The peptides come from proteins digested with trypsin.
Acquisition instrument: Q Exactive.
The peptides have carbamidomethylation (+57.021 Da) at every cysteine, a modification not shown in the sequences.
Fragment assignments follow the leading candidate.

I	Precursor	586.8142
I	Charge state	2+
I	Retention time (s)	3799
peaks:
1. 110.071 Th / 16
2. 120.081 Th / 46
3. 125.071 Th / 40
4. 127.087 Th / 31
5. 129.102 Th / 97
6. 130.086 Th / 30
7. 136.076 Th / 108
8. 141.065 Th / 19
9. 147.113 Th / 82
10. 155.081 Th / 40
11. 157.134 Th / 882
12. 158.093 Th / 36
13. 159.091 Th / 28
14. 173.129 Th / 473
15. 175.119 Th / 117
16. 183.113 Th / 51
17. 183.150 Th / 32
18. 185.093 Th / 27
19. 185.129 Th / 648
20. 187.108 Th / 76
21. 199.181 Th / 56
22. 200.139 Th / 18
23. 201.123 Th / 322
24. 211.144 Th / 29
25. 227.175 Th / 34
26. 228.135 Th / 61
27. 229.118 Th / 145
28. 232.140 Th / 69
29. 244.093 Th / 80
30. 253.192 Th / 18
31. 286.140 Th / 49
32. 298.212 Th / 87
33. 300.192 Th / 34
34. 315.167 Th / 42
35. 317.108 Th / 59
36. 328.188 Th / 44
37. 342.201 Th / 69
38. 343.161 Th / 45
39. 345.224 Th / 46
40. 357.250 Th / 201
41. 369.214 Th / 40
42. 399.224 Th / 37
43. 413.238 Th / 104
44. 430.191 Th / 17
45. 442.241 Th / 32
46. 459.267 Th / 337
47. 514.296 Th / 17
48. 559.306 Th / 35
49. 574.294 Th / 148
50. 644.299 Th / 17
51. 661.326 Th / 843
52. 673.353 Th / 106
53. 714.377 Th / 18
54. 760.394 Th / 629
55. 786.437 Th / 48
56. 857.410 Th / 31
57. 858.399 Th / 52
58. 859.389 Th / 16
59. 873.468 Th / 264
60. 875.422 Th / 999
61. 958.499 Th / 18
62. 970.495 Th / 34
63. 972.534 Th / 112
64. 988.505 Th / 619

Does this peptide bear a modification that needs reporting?
The answer is no.

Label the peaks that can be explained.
{"y1": 175.12, "y2": 232.14, "y3": 345.22, "y4": 459.27, "y5": 574.29, "y6": 661.33, "y7": 760.39, "y8": 875.42, "y9": 988.51, "b2": 185.13, "b3": 298.21, "b4": 413.24, "y1-17": 158.09, "y4-17": 442.24, "y6-17": 644.30, "y8-18": 857.41, "y8-17": 858.40, "y9-18": 970.50, "a2": 157.13, "int. VS": 187.11, "int. LL-28": 199.18, "int. NL-28": 200.14, "int. LD-28": 201.12, "int. LL": 227.18, "int. NL": 228.14, "int. LD": 229.12, "int. SDN": 317.11, "int. LDV": 328.19, "int. LLD": 342.20, "int. DNL": 343.16, "int. SDNL": 430.19}

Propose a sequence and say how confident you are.
ALLDVSDNLGR (very likely, 90%)